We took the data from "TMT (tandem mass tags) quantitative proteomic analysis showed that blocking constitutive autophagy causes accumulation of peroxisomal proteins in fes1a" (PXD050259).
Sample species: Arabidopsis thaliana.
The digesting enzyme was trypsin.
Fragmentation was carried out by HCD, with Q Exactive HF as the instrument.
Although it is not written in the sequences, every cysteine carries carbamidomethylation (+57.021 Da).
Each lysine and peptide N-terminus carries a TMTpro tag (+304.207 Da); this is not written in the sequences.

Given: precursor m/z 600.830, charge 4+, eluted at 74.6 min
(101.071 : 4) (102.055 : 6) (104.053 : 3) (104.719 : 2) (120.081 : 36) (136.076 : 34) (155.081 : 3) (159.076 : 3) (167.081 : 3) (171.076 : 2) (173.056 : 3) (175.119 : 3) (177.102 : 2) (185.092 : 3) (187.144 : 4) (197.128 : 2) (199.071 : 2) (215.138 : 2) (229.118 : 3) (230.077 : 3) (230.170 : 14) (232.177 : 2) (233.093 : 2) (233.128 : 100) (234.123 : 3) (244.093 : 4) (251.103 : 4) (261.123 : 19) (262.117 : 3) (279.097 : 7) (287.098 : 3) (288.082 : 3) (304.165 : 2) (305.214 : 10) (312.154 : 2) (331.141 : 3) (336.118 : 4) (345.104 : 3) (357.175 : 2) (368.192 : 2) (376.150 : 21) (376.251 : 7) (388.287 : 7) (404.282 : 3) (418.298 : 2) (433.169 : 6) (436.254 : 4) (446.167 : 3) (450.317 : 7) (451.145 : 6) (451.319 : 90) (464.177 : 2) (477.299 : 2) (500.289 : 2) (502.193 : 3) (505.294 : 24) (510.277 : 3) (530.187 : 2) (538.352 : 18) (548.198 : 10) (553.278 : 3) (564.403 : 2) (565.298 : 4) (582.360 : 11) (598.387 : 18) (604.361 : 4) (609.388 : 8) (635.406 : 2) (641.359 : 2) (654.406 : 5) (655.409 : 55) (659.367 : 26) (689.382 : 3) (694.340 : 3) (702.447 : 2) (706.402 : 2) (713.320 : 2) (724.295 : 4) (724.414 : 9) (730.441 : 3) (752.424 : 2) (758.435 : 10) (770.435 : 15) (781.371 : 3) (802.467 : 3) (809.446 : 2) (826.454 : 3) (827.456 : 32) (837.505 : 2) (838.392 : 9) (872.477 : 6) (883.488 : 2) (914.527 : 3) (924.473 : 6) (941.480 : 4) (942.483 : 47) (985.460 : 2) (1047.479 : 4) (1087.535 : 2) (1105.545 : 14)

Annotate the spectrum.
451.319 = y(1), 538.352 = y(2), 609.388 = y(3), 724.414 = y(4), 837.505 = y(5), 376.251 = b(1), 505.294 = b(2), 659.367 = b(4), 758.435 = b(5), 872.477 = b(6), 706.402 = y(4)-H2O, 641.359 = b(4)-H2O, 477.299 = a(2), 730.441 = a(5), 357.175 = int. LDQ, 368.192 = int. PGVN, 101.071 = Imm-Q, 102.055 = Imm-E, 120.081 = Imm-F, 305.214 = tag ion

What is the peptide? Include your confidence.
AEPGVNFSTLDQLDASK
Estimated probability: 0.99
Competing matches: none

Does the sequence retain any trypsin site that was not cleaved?
Missed cleavages: none.

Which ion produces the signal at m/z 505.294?
The ion at m/z 505.294 is b(2), corresponding to the first 2 residues (AE), charge 1+.

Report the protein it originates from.
COP9 signalosome complex subunit 3 (CSN3, Q8W575), residues 41 to 57; the same sequence is also encoded elsewhere (other genes: 2).